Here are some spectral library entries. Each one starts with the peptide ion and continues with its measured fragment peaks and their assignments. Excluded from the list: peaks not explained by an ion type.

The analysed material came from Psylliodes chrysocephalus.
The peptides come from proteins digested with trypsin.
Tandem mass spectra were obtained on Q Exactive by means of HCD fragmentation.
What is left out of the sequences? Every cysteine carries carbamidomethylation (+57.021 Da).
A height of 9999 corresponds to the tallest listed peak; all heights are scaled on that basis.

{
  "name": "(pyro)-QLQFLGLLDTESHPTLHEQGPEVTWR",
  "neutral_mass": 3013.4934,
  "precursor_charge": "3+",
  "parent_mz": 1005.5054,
  "data": [[225.12, 512, "b2+"], [242.15, 496, "internal LQ"], [318.18, 264, "internal FLG"], [325.19, 345, "a3+"], [353.18, 9999, "b3+"], [462.25, 294, "y3+"], [472.26, 1437, "a4+"], [483.22, 170, "b4-NH3+"], [500.25, 5248, "b4+"], [561.32, 324, "y4+"], [613.34, 1535, "b5+"], [619.80, 268, "y10++"], [653.33, 166, "b6-NH3+"], [670.36, 3059, "b6+"], [775.39, 1328, "y13++"], [783.44, 505, "b7+"], [787.41, 414, "y6+"], [835.40, 421, "y14-NH3++"], [843.92, 535, "y14++"], [844.43, 1091, "y7+"], [887.44, 822, "y15++"], [942.96, 188, "y16-H2O++"], [951.96, 410, "y16++"], [972.49, 670, "y8+"], [999.51, 242, "p-H2O+++"], [1002.48, 1858, "y17++"], [1050.99, 281, "y18-H2O++"], [1060.00, 3088, "y18++"], [1101.53, 699, "y9+"], [1107.54, 347, "y19-H2O++"], [1108.03, 352, "y19-NH3++"], [1116.54, 3884, "y19++"], [1173.09, 1575, "y20++"], [1192.59, 685, "y21-H2O++"], [1201.60, 9276, "y21++"], [1238.59, 918, "y10+"], [1258.14, 2241, "y22++"], [1331.66, 857, "y23++"], [1351.68, 248, "y11+"], [1549.78, 2151, "y13+"]]
}
Confidence: 0.99